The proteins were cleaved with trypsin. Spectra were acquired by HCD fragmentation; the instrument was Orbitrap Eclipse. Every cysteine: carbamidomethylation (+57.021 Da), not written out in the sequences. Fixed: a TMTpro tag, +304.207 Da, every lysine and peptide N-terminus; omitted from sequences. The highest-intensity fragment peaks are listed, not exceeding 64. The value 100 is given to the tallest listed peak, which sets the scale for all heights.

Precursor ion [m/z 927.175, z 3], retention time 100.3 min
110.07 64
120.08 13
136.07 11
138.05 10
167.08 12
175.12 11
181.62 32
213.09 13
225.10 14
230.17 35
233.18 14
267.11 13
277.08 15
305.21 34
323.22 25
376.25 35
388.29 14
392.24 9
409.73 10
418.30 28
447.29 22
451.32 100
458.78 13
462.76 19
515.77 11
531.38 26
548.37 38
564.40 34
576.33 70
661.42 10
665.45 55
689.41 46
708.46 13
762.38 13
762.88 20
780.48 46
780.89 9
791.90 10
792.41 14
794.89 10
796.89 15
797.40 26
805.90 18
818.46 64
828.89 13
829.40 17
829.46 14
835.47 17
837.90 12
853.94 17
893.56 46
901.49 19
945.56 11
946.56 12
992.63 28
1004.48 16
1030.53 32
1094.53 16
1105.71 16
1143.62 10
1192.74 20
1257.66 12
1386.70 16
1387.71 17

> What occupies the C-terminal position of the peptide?
Lysine [K].

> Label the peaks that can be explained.
y1 +K: 451.32
y2 +L: 564.40
y3 +T: 665.45
y4 +D: 780.48
y5 +I: 893.56
y6 +V: 992.63
y7 +L: 1105.71
y8 +S: 1192.74
b1 +A: 376.25
b2 +A: 447.29
b3 +E: 576.33
b4 +L: 689.41
b5 +E: 818.46
b7 +M(ox)E: 1094.53
b12 2+: 837.90
b6-CH4SO: 901.49
b7-CH4SO: 1030.53
b8-CH4SO: 1143.62
b9-CH4SO: 1257.66
b10-CH4SO: 1386.70
b12-H2O 2+: 828.89
a4: 661.42
int HS: 225.10
int EH: 267.11
int EM(ox): 277.08
immonium H: 110.07
intact tag: 305.21
b12-H2O 2+ isotope: 829.40
b10-CH4SO isotope: 1387.71

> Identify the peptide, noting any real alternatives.
AAELEM(ox)ELNEHSLVIDTLK
Assignment confidence: secure

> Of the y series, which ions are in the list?
y1, y2, y3, y4, y5, y6, y7 and y8.

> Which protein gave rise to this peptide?
Prefoldin subunit 2 (PFDN2, Q9UHV9), residues 44 to 62.

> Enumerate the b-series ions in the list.
b1, b2, b3, b4, b5, b7 and b12.